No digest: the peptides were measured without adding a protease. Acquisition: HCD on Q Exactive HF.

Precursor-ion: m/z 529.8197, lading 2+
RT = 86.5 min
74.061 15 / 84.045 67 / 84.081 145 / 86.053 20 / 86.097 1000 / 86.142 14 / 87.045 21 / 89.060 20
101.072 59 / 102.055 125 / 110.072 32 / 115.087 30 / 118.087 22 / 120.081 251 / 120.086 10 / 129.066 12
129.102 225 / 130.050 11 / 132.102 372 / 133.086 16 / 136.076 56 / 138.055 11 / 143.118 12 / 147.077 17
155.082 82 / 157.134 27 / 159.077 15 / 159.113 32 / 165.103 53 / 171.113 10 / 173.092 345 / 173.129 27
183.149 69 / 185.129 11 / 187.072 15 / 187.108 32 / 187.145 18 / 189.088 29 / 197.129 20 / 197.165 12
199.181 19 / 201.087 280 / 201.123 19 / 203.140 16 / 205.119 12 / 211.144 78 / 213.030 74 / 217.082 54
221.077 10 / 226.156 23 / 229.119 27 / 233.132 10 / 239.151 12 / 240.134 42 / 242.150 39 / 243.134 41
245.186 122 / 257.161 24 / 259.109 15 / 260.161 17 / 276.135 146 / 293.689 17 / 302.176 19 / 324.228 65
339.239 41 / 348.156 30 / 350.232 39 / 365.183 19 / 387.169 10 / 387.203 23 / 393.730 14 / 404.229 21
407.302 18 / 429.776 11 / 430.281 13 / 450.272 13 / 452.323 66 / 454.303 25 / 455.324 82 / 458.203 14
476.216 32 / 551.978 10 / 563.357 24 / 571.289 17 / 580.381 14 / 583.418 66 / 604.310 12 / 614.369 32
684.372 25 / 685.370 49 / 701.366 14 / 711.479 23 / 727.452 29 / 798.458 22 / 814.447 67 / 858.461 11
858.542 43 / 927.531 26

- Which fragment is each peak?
  84.045 is immonium E-H2O, 84.081 is immonium K-NH3, 86.097 is immonium L/I, 101.072 is immonium Q, 102.055 is immonium E, 120.081 is immonium F, 132.102 is y1, 173.092 is a2, 183.149 is internal PI-CO, 201.087 is b2, 211.144 is internal PI, 226.156 is internal KP, 245.186 is y2, 257.161 is internal QK, 276.135 is internal FQ, 324.228 is internal PIL, 339.239 is internal KPI, 348.156 is b3, 404.229 is internal FQK, 429.776 is y7++, 452.323 is internal KPIL, 455.324 is y4, 458.203 is b4-H2O, 476.216 is b4, 583.418 is y5, 604.310 is b5, 701.366 is b6, 711.479 is y6, 814.447 is b7, 858.542 is y7, 927.531 is b8

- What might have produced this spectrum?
  AEFQKPILL [high]

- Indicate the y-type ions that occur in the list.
  y1, y2, y4, y5, y6 and y7.

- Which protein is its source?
  E3 ubiquitin-protein ligase RNFT1 (RNFT1, Q5M7Z0), residues 380 to 388.

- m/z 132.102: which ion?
  The signal at m/z 132.102 corresponds to y1, namely the last residue (L), charge 1+.

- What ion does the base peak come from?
  m/z 86.097 is labelled immonium L/I, which refers to the immonium ion of leucine or isoleucine.